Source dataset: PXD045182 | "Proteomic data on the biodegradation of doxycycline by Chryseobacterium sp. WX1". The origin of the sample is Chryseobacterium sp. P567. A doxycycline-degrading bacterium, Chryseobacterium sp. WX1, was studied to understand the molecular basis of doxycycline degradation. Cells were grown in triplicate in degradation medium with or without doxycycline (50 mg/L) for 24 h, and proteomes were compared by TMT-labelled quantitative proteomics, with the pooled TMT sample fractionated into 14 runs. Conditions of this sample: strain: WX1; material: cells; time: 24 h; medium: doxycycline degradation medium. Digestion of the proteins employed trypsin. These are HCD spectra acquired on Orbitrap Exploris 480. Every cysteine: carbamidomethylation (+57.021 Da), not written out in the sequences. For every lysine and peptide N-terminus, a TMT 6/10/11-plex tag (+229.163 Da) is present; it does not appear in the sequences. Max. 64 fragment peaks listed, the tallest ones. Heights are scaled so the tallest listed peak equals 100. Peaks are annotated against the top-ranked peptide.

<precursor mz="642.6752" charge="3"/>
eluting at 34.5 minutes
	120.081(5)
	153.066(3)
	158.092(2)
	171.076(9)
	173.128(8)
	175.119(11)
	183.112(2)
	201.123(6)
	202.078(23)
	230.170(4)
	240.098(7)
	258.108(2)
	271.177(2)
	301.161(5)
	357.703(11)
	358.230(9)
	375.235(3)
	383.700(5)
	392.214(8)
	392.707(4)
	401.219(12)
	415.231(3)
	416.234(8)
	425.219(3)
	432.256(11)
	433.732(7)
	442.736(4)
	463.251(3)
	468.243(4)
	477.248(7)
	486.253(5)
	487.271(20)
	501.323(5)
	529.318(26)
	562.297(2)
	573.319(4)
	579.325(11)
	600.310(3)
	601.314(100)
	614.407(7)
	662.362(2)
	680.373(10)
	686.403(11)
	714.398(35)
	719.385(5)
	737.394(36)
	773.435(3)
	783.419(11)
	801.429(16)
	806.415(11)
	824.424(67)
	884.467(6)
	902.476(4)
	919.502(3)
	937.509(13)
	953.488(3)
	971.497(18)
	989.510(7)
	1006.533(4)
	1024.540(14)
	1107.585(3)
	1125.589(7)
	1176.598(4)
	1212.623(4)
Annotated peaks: 120.08 is imm(F), 158.09 is y(1)-NH3, 173.13 is int LS-CO, 175.12 is y(1), 183.11 is int LS-H2O, 201.12 is int LS, 230.17 is cleaved tag, 271.18 is y(2)-NH3, 358.23 is b(2), 375.24 is y(3), 415.23 is y(4)-NH3, 432.26 is y(4), 487.27 is b(3), 562.30 is y(5)-NH3, 573.32 is a(4), 579.33 is y(5), 601.31 is b(4), 662.36 is y(6)-H2O, 680.37 is y(6), 686.40 is a(5), 714.40 is b(5), 719.39 is y(7)-H2O, 737.39 is y(7), 773.44 is a(6), 783.42 is b(6)-H2O, 801.43 is b(6), 806.42 is y(8)-H2O, 824.42 is y(8), 884.47 is b(7)-H2O, 902.48 is b(7), 919.50 is y(9)-H2O, 937.51 is y(9), 971.50 is b(8)-H2O, 989.51 is b(8), 1006.53 is y(10)-H2O, 1024.54 is y(10), 1107.59 is y(11)-H2O, 1125.59 is y(11), 1212.62 is y(12)
Best match: GAENLSTSLSGTFGSIR (99%)
Theoretical neutral mass: 1925.0057 Da
Intensity explained: 73%
Backbone bonds with an ion: 14 of 16
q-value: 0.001
Observed mass: 1925.004 Da
Residues whose order the peaks leave open: G1-A2, S15-I16